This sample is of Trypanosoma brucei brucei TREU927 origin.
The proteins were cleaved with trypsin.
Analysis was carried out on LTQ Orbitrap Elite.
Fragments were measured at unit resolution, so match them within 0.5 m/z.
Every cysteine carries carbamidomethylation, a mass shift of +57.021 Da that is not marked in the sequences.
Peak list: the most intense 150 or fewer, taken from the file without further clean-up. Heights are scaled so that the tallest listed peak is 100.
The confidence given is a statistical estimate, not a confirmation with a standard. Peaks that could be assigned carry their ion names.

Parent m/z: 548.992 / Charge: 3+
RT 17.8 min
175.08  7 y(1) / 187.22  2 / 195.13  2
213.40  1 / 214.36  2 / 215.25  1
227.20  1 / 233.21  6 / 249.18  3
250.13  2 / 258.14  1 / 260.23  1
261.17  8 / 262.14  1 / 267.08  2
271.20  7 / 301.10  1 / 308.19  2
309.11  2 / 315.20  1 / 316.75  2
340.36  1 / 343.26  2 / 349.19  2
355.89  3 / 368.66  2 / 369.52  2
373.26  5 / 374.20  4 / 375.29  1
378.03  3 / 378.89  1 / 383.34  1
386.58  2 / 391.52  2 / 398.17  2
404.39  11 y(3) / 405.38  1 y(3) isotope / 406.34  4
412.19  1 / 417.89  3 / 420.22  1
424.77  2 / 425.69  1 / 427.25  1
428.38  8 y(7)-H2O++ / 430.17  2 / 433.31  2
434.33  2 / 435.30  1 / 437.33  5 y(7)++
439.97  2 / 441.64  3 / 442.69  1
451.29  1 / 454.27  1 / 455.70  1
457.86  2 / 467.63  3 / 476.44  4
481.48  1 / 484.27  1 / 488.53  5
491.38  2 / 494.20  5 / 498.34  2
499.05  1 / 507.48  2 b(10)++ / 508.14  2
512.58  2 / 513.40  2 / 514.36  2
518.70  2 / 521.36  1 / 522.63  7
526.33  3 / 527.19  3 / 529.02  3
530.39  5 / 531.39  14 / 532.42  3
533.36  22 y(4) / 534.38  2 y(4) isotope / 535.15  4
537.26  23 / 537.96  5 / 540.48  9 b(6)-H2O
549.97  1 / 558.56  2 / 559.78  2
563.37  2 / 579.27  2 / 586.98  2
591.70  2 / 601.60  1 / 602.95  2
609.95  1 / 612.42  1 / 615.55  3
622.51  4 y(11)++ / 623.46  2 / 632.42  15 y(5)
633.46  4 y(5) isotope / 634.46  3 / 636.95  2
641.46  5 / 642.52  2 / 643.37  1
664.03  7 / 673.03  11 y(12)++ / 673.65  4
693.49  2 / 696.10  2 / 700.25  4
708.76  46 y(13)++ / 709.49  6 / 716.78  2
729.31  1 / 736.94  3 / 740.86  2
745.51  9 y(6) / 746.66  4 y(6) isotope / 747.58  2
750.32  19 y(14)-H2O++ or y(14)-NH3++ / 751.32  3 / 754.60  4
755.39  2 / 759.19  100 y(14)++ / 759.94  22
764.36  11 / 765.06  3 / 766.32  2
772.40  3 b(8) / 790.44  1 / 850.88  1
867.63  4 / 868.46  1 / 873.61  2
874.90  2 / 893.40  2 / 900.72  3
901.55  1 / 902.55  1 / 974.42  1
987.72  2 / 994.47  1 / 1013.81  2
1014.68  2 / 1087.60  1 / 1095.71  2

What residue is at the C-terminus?
Arginine, written R.

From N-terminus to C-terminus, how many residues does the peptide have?
Its length is 15 residues.

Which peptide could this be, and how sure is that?
KTATGVTLQLVETKR
Estimated probability: 99%
Close rivals: -